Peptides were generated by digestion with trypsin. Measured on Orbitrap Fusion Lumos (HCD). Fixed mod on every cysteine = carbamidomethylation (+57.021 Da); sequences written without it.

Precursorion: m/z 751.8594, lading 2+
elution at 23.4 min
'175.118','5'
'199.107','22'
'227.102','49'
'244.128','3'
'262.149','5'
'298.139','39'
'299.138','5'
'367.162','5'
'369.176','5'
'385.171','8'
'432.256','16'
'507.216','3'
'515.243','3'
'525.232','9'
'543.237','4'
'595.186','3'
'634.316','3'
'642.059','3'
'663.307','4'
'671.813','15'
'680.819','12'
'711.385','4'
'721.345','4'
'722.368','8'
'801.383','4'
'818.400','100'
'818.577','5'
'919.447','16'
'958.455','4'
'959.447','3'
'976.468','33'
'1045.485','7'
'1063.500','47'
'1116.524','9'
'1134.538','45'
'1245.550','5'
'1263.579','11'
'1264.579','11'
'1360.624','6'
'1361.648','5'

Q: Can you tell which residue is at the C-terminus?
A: Arginine, symbol R.

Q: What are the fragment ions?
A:
mz,ion
818.400,y8+
227.102,int PE
1063.500,y11+
1134.538,y12+
298.139,int APE
976.468,y10+
199.107,int TP
432.256,y4+
919.447,y9+
671.813,y14-H2O++
680.819,y14++
1264.579,y13+ isotope
1263.579,y13+
1116.524,y12-H2O+
385.171,int PEAS
1045.485,y11-H2O+
1360.624,y14+
369.176,b4+
175.118,y1+
262.149,y2+
958.455,y10-H2O+
721.345,y7+
543.237,int PEASGT
634.316,y6+
959.447,y10-NH3+

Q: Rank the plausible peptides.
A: AAPEASGTPSSDAVSR
Confidence: almost certain

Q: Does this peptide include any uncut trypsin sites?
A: Zero missed sites.